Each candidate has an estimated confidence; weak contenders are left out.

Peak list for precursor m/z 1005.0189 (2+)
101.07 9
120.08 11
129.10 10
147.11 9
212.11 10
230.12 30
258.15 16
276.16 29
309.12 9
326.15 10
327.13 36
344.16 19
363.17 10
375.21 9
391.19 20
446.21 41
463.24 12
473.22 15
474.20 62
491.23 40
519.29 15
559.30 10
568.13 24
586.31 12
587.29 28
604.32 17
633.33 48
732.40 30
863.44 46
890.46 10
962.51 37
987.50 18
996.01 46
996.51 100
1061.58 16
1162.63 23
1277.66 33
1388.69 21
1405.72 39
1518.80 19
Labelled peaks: a1 101.07 | imm(F) 120.08 | y1-H2O 129.10 | y1 147.11 | b2-H2O 212.11 | b2 230.12 | y2-H2O 258.15 | y2 276.16 | b3-H2O 326.15 | b3-NH3 327.13 | b3 344.16 | internal TNF 363.17 | internal NFI 375.21 | y3 391.19 | a4 463.24 | b4-H2O 473.22 | b4-NH3 474.20 | b4 491.23 | y4 519.29 | b5-H2O 586.31 | b5-NH3 587.29 | b5 604.32 | y5 633.33 | y6 732.40 | y7 863.44 | y15²⁺ 890.46 | y8 962.51 | parent-H2O²⁺ 996.01 | parent-NH3²⁺ 996.51 | y9 1061.58 | y10 1162.63 | y11 1277.66 | y12-NH3 1388.69 | y12 1405.72 | y13 1518.80
Candidates, best first:
1. QTNFIQDTVVMVNKDEK	very strong, 99%
Modifications: none
Chemical formula: C86H141N23O30S
Theoretical neutral mass: 2007.9935 Da
Mass error: +14.8 ppm

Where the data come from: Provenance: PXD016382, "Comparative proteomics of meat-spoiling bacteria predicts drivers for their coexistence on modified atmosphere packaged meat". Recorded for this sample: material: bacterial cells; medium: meat simulation medium; time: exponential growth phase. Proteolysis was carried out with trypsin. The fragmentation method was HCD, and the measurements were made on Q Exactive HF-X.